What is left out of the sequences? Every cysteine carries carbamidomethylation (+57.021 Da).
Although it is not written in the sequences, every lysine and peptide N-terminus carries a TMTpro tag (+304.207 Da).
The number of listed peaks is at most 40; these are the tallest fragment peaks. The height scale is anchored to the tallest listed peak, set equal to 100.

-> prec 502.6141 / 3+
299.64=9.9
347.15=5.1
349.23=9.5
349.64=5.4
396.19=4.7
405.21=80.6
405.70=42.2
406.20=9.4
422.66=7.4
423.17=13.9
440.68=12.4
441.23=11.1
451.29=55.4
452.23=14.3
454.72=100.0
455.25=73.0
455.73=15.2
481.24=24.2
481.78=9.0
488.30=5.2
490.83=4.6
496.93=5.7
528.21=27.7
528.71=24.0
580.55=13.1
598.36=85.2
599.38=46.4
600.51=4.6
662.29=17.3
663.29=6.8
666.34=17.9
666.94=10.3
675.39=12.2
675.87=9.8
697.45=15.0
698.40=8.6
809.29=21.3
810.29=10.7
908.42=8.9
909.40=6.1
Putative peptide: GDGGAM(ox)VFK
Chance of being right: 99%
Modifications: oxidation on M6; Formula: C54[13C]14H110N12[15N]4O19S; Monoisotopic mass: 1504.8205 Da; Precursor error: -0.0 ppm; Matched intensity: 58%; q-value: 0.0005; Protein's organism: Streptomyces formicae
Explained peaks: 299.64: y2^2+, 349.23: y3^2+, 396.19: b6-H2O^2+, 405.21: b6^2+, 423.17: y4^2+, 451.29: y1, 452.23: y1 13C, 454.72: b7^2+, 496.93: precursor-H2O^3+, 528.21: b8^2+, 598.36: y2, 662.29: b5, 663.29: b5 13C, 697.45: y3, 698.40: y3 13C, 809.29: b6, 810.29: b6 13C, 908.42: b7, 909.40: b7 13C

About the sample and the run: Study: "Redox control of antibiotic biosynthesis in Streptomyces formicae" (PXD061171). Taxon: Streptomyces formicae. Sample conditions: material: whole-cell biomass; medium: SFM agar; time: 5 days growth. Protease for the digest: trypsin. Fragmentation by CID; spectra measured on Orbitrap Eclipse. Fragment m/z values are accurate only to about 0.5.